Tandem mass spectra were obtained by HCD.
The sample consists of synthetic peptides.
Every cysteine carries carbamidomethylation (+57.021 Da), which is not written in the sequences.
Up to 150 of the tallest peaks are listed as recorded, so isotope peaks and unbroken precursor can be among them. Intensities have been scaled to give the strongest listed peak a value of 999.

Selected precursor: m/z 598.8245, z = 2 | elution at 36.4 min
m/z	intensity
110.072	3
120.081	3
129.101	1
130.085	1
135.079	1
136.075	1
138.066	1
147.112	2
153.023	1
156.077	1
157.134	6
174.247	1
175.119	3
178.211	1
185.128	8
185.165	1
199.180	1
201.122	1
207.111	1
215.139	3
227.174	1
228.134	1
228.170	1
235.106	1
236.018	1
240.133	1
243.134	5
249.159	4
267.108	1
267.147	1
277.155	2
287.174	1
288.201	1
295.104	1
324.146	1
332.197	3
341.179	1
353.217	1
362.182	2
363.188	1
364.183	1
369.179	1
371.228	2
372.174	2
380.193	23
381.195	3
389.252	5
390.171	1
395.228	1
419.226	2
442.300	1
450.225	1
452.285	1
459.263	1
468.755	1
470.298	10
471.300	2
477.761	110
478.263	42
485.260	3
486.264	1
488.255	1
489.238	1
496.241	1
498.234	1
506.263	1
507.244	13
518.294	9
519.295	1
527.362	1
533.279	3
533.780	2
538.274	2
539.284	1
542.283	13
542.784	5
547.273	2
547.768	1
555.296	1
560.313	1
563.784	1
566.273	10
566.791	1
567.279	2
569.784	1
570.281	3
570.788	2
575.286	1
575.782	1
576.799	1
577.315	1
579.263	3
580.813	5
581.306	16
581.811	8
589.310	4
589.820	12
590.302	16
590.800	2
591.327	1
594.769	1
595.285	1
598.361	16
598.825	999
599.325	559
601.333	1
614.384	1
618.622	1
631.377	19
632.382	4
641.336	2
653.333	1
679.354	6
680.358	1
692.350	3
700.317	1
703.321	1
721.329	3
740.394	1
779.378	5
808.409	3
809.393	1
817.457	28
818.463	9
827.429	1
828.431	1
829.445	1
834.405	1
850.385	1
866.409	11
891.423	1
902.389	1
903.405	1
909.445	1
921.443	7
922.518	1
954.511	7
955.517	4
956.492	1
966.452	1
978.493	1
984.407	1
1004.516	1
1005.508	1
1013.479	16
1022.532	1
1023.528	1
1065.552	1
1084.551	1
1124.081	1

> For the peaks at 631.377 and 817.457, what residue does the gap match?
They sit 186.080 apart, and that matches tryptophan (W) (residue mass 186.079).

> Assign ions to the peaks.
y1 +R = 175.12, y2 +L = 288.20, y3 +T = 389.25, y4 +E = 518.29, y5 +L = 631.38, y6 +W = 817.46, y7 +H = 954.51, y7++ = 477.76, y8++ +E = 542.28, b2 +LE = 243.13, b3 +H = 380.19, b4 +W = 566.27, b5 +L = 679.35, b7 +ET = 909.45, b8 +L = 1022.53, y7-H2O++ = 468.76, y8-H2O = 1065.55, y8-H2O++ = 533.28, b3-H2O = 362.18, b8-H2O = 1004.52, a2 = 215.14, a4 = 538.27, precursor-H2O++ = 589.82, precursor++ = 598.83, internal EH = 267.11, internal HW = 324.15, immonium H = 110.07, b3-H2O 13C = 363.19, b3 13C = 381.20, y7++ 13C = 478.26, y4 13C = 519.30, y8-H2O++ 13C = 533.78, y8++ 13C = 542.78, b4 13C = 567.28, precursor++ 13C = 599.33, y5 13C = 632.38, b5 13C = 680.36, y6 13C = 818.46, y7 13C = 955.52, b8 13C = 1023.53

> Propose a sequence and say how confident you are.
1) LEHWLETLR: 0.99

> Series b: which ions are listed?
b2, b3, b4, b5, b7 and b8.

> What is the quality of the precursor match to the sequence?
The calculated m/z is 598.8248, so the error is -0.4 ppm.

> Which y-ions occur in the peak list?
y1, y2, y3, y4, y5, y6, y7 and y8.

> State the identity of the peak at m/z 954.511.
The annotation at m/z 954.511 is y7, which stands for the last 7 residues (HWLETLR), charge 1+.